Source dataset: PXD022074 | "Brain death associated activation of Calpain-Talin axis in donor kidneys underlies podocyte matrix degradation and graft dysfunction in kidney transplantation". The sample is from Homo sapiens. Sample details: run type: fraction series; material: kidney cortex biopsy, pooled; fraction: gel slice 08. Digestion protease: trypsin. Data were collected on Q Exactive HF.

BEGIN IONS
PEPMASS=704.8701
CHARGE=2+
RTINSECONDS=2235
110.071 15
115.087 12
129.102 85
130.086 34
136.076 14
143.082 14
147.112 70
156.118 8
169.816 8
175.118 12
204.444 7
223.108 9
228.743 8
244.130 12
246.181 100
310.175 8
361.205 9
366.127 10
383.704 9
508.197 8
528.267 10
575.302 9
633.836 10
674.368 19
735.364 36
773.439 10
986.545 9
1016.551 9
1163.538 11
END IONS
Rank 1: AASYDKVVDVDVK (prob. 0.99)
PTMs: none
Chemical formula: C62H101N15O22
Calculated monoisotopic mass: 1407.7246 Da
Mass error: +0.8 ppm
Intensity explained: 82%
Protein: Kinesin-like protein KIF3B (KIF3B, O15066)
Protein positions: 25-37
Taxon: Homo sapiens
Measured neutral mass: 1407.726 Da
Fragment ions:
246.181 y2+
129.102 y1-H2O+
147.112 y1+
735.364 b7+
130.086 y1-NH3+
674.368 y6+
143.082 b2+
136.076 Y immonium
115.087 a2+
244.130 internal DK
1163.538 b11+
366.127 internal SYD
633.836 y11++
773.439 y7+
575.302 y5+
1016.551 y9+
361.205 y3+
508.197 b5+